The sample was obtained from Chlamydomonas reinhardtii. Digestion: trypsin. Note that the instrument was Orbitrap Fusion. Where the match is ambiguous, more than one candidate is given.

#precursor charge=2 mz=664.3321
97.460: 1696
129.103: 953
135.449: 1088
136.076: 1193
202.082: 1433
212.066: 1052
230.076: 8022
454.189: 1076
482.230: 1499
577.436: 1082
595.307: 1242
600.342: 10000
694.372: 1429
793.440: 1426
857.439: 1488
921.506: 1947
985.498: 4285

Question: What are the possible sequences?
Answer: DNLGAYVISM(ox)TK 0.99

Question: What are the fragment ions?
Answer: b2 230.076 | y9 985.498 | y9-CH4SO 921.506 | y4 482.230 | y7 857.439 | a2 202.082 | y6 694.372 | y7-CH4SO 793.440 | y5 595.307 | Imm-Y 136.076 | b5-NH3 454.189 | b2-H2O 212.066 | y1-H2O 129.103